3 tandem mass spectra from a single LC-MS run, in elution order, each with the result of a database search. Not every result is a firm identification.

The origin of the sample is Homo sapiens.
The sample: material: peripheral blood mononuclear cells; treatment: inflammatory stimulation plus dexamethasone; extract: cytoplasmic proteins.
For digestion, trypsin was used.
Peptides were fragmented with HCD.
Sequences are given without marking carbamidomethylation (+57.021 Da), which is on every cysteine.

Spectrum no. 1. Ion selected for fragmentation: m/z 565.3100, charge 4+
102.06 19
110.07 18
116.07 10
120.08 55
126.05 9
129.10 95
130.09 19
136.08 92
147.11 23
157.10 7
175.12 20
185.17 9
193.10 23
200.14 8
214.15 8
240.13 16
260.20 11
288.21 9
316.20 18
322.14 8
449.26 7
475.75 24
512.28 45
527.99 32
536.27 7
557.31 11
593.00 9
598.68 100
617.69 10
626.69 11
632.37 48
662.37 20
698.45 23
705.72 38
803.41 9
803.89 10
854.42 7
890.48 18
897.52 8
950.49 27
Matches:
1. [+42.0106]-TGYTPDEKLRLQQLRELR - 0.90
Cleavages seen: 6 of 17 | Order not shown by the fragments: G2-Y3, P5-D6, E7-E16
Interpreted peaks: 175.12 y1; 288.21 y2; 527.99 y12^3; 897.52 y14^2; 598.68 y14^3; 632.37 y15^3; 705.72 y17^3; 116.07 a1; 322.14 int GYT; 102.06 E immonium; 136.08 Y immonium

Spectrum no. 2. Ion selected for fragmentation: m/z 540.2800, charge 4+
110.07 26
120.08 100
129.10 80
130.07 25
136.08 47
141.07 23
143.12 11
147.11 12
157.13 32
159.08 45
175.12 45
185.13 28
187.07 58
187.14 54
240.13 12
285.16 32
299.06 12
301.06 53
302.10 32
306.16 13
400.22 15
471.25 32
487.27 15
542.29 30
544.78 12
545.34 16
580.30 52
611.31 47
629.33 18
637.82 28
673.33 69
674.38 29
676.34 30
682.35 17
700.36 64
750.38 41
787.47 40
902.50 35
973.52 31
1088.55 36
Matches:
1. KAEAAASALADADADLEERLK - 0.99
Cleavages seen: 14 of 20 | Order not shown by the fragments: K1-A4, S7-A8, E18-L20
Interpreted peaks: 147.11 y1; 545.34 y4; 674.38 y5; 787.47 y6; 902.50 y7; 973.52 y8; 487.27 y8^2; 1088.55 y9; 544.78 y9^2; 580.30 y10^2; 637.82 y11^2; 673.33 y12^2; 400.22 b4; 471.25 b5; 542.29 b6; 700.36 b8; 129.10 y1-18; 611.31 b7-18; 306.16 b7-18^2; 682.35 b8-18; 141.07 int AS-18; 157.13 int AL-28; 159.08 int AS; 185.13 int AL; 187.07 int AD; 302.10 int DAD

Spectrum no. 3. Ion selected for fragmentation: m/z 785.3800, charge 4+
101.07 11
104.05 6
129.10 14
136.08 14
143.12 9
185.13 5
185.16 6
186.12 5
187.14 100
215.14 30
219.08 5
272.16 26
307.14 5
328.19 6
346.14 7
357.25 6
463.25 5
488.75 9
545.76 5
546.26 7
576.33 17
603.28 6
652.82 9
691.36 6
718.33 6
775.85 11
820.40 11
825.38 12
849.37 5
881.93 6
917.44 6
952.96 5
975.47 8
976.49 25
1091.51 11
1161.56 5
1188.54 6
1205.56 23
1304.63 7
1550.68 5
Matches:
1. TLGLYGKDQQ[+0.9840]EAALVDMVNDGVEDLRCK - 0.40
2. TLGLYGKDQ[+0.9840]QEAALVDMVNDGVEDLRCK - 0.40
3. TLGLYGKDQQEAALVDMVNDGVEDLRCK picked at isotope +1 - 0.15
Interpreted peaks under the best match: 307.14 y2; 463.25 y3; 576.33 y4; 691.36 y5; 820.40 y6; 1091.51 y9; 546.26 y9^2; 1205.56 y10; 603.28 y10^2; 1304.63 y11; 652.82 y11^2; 718.33 y12^2; 1550.68 y13; 775.85 y13^2; 825.38 y14^2; 881.93 y15^2; 917.44 y16^2; 952.96 y17^2; 975.47 y26^3; 215.14 b2; 272.16 b3; 976.49 b9; 488.75 b9^2; 129.10 y1-18; 1188.54 y10-17; 187.14 a2; 185.13 int AL; 186.12 int GK; 328.19 int LVD; 346.14 int VDM; 101.07 Q immonium; 104.05 M immonium; 136.08 Y immonium